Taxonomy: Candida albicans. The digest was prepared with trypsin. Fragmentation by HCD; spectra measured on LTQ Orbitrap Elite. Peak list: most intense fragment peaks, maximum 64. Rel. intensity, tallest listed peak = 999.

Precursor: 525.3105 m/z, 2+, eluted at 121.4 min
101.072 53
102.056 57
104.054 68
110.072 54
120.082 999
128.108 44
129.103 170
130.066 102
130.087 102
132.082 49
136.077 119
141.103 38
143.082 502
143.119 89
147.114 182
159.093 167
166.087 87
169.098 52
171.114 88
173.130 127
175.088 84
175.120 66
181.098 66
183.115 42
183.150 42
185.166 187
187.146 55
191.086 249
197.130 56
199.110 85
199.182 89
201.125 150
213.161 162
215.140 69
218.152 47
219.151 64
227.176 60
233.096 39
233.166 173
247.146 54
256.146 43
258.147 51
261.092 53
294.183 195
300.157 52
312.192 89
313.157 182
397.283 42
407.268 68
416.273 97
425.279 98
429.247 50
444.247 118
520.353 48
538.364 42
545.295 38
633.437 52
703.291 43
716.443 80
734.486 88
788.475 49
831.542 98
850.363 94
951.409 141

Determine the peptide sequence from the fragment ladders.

The neutral mass is 1048.606 Da for the 2+ precursor at m/z 525.3105.

Beginning at water plus a proton (19.018), read the y ions from the C-terminus:
y1 147.114: +128.096 = K
y2 294.183: +147.069 = F
y3 407.268: +113.085 = L/I
y4 520.353: +113.085 = L/I
y5 633.437: +113.084 = L/I
y6 734.486: +101.049 = T
y7 831.542: +97.056 = P
Final y -> MH+: 218.07 = a mass that would fit A + M(+15.99), or M + S

So far the sequence reads [218.07]PTLLLFK, with masses in place of the unread parts. L stands for leucine or isoleucine, which have the same mass.

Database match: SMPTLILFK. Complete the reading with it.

218.07 = SM (calculated 218.073)
Calculated mass 1048.599 Da; observed 1048.606 Da.

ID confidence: 99%
Ions assigned: 104.054 imm. M, 120.082 imm. F, 129.103 y1-H2O, 130.087 y1-NH3, 147.114 y1, 191.086 a2, 294.183 y2, 312.192 PTL internal, 407.268 y3, 416.273 y7 2+, 425.279 PTLI internal, 520.353 y4, 538.364 PTLIL internal, 633.437 y5, 734.486 y6, 831.542 y7